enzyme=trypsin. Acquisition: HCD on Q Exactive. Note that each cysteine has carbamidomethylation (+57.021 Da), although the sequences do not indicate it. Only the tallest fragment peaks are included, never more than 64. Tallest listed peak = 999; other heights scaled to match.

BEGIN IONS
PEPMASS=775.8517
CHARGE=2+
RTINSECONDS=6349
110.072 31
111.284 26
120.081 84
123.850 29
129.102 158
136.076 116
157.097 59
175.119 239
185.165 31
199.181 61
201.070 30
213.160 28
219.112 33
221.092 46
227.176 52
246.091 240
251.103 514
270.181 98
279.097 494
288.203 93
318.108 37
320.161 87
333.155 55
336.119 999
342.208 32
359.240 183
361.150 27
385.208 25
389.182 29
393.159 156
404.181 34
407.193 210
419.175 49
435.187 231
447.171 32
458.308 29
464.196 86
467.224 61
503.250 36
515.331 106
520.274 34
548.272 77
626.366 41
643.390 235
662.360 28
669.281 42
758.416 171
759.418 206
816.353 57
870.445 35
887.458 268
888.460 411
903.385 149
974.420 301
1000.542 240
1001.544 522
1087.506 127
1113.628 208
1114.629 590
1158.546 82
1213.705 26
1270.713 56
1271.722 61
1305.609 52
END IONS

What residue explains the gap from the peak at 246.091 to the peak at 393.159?
Gap of 147.068 observed, consistent with residue mass 147.068 for phenylalanine (F).

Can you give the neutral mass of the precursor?
Applying (m/z − 1.00728) × 2 yields 1549.689 Da.

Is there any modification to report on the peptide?
Nope.

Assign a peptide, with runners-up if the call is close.
MNFAIASFSDYER, 99%

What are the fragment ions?
974.42 y8 | 246.09 b2 | 175.12 y1 | 393.16 b3 | 903.39 y7 | 1087.51 y9 | 136.08 imm(Y) | 464.20 b4 | 120.08 imm(F) | 1158.55 y10 | 467.22 y3 | 816.35 y6 | 333.16 internal-NFA | 1305.61 y11 | 669.28 y5 | 447.17 b4-NH3

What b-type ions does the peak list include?
b2, b3 and b4.

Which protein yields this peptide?
Protein disulfide-isomerase (NEMVEDRAFT_v1g218982, A7SXD7), residues 286 to 298.

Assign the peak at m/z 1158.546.
The signal at m/z 1158.546 corresponds to y10, namely the last 10 residues (AIASFSDYER), charge 1+.